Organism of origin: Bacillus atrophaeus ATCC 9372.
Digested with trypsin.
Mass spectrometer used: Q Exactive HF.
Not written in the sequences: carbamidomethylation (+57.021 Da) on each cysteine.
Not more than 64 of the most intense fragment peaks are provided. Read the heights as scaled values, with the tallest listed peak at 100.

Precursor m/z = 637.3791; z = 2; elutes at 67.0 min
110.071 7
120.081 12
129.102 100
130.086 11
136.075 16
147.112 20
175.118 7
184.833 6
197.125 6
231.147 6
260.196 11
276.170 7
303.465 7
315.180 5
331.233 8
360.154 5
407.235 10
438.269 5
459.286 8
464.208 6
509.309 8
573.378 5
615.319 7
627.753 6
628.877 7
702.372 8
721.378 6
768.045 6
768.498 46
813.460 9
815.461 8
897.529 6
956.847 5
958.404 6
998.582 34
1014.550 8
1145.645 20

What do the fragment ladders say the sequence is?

Precursor m/z 637.3791 at 2+ works out to 1272.744 Da neutral mass.

y ladder, read from the C-terminal end, beginning with water plus a proton (19.018):
y1 147.112: +128.094 = K
y2 260.196: +113.084 = L/I
y3 331.233: +71.037 = A
y4 459.286: +128.053 = Q
y ion 768.498: +309.212 = an unread stretch
y ion 897.529: +129.031 = E
y ion 998.582: +101.053 = T
y ion 1145.645: +147.063 = F
The last y ion falls 128.11 short of MH+, which corresponds to K

b series, reading in from the N-terminus, initial value a proton (1.007):
b2 276.170: +275.163 = maybe F + K; order not shown
b ion 702.372: +426.202 = an unread stretch
b ion 815.461: +113.089 = L/I
b ion 1014.550: +199.089 = maybe A + Q; order not shown
MH+ less water exceeds the last b ion by 241.19, corresponding to maybe K + L/I; order not shown

Joining the ladders at b 702.372 and y 768.498: 196.11 = maybe P + V; order not shown

That gives KFTE[gap 196.11]LQALK; these steps do not settle the rest. I and L are not distinguished.

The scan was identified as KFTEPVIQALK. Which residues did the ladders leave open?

The gap of 196.11 is PV, calculated 196.121.
The whole peptide comes to 1272.744 Da, against 1272.744 measured.

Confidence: 0.99
Labelled peaks: 147.112 y1, 260.196 y2, 331.233 y3, 459.286 y4, 768.498 y7, 897.529 y8, 998.582 y9, 1145.645 y10, 276.170 b2, 702.372 b6, 815.461 b7, 1014.550 b9, 129.102 y1-H2O, 130.086 y1-NH3, 628.877 precursor-NH3^2+, 197.125 internal PV, 438.269 internal PVIQ, 120.081 imm(F)